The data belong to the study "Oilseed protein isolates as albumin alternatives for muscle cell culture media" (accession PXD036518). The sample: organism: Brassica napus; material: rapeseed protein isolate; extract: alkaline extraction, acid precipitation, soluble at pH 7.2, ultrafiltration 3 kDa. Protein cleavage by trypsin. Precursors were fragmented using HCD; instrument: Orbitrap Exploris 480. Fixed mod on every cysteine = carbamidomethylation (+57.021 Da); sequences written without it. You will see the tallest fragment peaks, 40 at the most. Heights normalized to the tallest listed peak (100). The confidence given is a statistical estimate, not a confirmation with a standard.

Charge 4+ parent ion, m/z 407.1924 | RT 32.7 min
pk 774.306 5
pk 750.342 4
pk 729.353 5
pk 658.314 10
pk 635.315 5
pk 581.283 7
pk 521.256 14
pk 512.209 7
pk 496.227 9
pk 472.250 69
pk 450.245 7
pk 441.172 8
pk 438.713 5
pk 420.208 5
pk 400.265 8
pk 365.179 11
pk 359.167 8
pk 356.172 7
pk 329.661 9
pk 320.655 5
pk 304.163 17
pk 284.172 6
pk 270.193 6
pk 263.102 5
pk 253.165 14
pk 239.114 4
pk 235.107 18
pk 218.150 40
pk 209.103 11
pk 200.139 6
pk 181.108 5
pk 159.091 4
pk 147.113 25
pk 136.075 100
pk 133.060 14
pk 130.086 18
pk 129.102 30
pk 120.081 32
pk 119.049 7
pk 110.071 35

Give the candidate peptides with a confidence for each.
1. LRSDYDFAHTSDAK	99%

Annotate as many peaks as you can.
136.075 immonium Y, 472.250 b4, 218.150 y2, 110.071 immonium H, 120.081 immonium F, 129.102 y1-H2O, 147.113 y1, 235.107 internal DF-CO, 130.086 y1-NH3, 521.256 y5, 253.165 b2-NH3, 365.179 y7++, 209.103 internal AH, 658.314 y6, 496.227 y9++, 329.661 y6++, 441.172 internal HTSD, 359.167 internal RSD, 356.172 y7-H2O++, 270.193 b2, 200.139 y2-H2O, 263.102 internal DF, 438.713 y8++, 635.315 b5, 420.208 y4, 320.655 y6-H2O++, 729.353 y7, 181.108 internal AH-CO, 750.342 b6, 239.114 internal HT